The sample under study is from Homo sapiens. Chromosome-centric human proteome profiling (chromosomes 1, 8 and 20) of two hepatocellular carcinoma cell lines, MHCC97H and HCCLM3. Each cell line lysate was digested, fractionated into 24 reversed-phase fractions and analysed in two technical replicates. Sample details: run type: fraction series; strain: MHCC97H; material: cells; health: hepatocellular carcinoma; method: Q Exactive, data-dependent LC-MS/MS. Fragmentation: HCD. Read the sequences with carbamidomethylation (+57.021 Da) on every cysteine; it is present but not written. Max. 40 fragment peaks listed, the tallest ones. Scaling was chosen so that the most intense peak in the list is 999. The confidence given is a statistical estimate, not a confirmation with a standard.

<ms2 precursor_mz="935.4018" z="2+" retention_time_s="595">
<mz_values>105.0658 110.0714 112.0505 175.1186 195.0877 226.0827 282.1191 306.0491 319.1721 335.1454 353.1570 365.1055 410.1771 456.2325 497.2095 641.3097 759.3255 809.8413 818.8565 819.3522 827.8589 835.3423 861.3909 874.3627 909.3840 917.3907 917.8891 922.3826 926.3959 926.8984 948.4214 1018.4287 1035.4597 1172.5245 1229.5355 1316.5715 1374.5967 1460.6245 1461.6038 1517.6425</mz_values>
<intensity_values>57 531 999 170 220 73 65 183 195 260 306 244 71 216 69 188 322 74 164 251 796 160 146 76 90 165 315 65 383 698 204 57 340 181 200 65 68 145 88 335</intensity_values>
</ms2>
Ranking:
1) SQHGSGSGHSSGYGQHGSR | 0.99
Modified residues: none
Chemical formula: C73H108N30O29
Share of listed intensity explained: 74%
Backbone bonds with an ion: 14 of 18
Protein match: Hornerin (HRNR, Q86YZ3)
Species: Homo sapiens
Neutral mass: 1868.789 Da
Annotated peaks: 175.1186 y1 | 319.1721 y3 | 456.2325 y4 | 641.3097 y6 | 861.3909 y8 | 948.4214 y9 | 1035.4597 y10 | 1172.5245 y11 | 1229.5355 y12 | 1316.5715 y13 | 1460.6245 y15 | 1517.6425 y16 | 759.3255 y16²⁺ | 827.8589 y17²⁺ | 353.1570 b3 | 410.1771 b4 | 497.2095 b5 | 835.3423 b9 | 922.3826 b10 | 1018.4287 y10-NH3 | 818.8565 y17-H2O²⁺ | 335.1454 b3-H2O | 926.3959 parent-H2O²⁺ | 195.0877 internal-HG | 282.1191 internal-HGS | 110.0714 imm(H) | 819.3522 y17-H2O²⁺ iso1 | 926.8984 parent-H2O²⁺ iso1